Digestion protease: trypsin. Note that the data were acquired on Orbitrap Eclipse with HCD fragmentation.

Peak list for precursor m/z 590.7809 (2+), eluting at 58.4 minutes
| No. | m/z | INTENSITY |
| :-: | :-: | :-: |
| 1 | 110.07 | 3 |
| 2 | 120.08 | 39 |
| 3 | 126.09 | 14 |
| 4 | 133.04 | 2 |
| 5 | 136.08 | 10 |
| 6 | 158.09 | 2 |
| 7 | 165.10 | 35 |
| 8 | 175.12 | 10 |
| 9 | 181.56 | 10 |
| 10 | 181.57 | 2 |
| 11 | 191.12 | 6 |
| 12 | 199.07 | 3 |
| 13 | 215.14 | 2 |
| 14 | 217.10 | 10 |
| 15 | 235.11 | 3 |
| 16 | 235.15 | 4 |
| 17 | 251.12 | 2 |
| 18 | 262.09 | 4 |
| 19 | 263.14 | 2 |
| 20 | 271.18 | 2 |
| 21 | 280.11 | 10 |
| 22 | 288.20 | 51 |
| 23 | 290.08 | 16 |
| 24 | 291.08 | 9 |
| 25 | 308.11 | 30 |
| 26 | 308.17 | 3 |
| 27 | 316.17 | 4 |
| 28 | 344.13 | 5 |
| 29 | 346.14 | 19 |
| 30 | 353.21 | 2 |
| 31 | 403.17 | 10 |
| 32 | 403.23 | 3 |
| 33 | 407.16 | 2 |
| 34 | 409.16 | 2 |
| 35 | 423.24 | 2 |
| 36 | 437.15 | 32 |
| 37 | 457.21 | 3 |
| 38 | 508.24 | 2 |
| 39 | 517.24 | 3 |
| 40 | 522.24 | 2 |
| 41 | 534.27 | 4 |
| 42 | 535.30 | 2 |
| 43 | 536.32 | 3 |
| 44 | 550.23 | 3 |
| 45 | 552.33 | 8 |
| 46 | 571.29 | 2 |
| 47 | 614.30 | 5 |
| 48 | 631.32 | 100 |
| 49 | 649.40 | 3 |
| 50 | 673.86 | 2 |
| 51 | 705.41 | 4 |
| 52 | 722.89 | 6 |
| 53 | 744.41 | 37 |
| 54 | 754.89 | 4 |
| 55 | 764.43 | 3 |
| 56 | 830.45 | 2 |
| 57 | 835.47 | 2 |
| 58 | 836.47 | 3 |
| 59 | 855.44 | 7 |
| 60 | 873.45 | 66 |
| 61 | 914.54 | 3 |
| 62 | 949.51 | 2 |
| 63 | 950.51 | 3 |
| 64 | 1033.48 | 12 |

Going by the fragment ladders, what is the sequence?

Precursor m/z = 590.7809, charge = 2+, neutral mass = 1179.547 Da.

y series, C-terminal end first, starting from the mass of water plus a proton (19.018):
y1 175.12: +156.10 = R
y2 288.20: +113.08 = L/I
y3 403.23: +115.03 = D
y4 534.27: +131.04 = M
y5 631.32: +97.05 = P
y6 744.41: +113.09 = L/I
y7 873.45: +129.04 = E
y8 1033.48: +160.03 = C(+57.02)
Between the last y ion and the whole peptide (MH+): 147.07 = F

The b ladder begins at 1.007 (a proton) and is read from the N-terminus:
b2 308.11: +307.10 = maybe C(+57.02) + F; order not shown
b3 437.15: +129.04 = E
b4 550.23: +113.08 = L/I

FC(+57.02)ELPMDLR is the matched peptide, and its calculated mass is 1179.542 Da. The mass differences alone cannot distinguish L from I.

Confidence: 99%
Peaks accounted for: y1 (175.12); y2 (288.20); y3 (403.23); y4 (534.27); y5 (631.32); y5++ (316.17); y6 (744.41); y7 (873.45); y8 (1033.48); y8++ (517.24); b2 (308.11); b3 (437.15); b4 (550.23); y1-NH3 (158.09); y2-NH3 (271.18); y5-NH3 (614.30); y7-H2O (855.44); y8-H2O++ (508.24); a2 (280.11); a3 (409.16); a4 (522.24); int(C(+57.02)E-CO) (262.09); int(C(+57.02)E) (290.08); int(PMD) (344.13); int(C(+57.02)EL) (403.17); int(LPMD) (457.21); immonium F (120.08); immonium C(cam) (133.04)